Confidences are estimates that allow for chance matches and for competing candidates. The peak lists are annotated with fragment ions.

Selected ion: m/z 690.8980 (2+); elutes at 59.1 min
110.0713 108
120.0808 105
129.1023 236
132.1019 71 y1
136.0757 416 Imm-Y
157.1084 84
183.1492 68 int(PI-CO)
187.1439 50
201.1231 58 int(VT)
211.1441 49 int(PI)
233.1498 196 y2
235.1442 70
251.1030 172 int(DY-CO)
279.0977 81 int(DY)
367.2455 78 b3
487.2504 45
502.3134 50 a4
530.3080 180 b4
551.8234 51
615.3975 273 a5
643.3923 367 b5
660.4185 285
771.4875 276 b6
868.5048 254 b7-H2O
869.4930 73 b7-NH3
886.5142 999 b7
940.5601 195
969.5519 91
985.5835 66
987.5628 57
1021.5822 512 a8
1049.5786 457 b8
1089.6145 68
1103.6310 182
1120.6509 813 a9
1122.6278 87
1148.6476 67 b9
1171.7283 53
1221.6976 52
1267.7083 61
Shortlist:
1. RPIYIKDYVTL	99%
PTMs: none; Calculated monoisotopic mass: 1379.7813 Da; Precursor mass error: +0.1 ppm; Intensity explained: 74%; Cleavages seen: 8 of 10; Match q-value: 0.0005; Protein match: Beta-mannosidase (MANBA, O00462); Species: Homo sapiens; Precursor neutral mass: 1379.781 Da; Order taken from the database: R1-I3

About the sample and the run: Organism: Homo sapiens. Sample details: material: lung tumor tissue; clinical group: non-small cell lung carcinoma; extract: MHC class I immunoprecipitation (W6/32), eluted peptides. Prep note: protease digestion skipped. MS/MS acquired on orbitrap.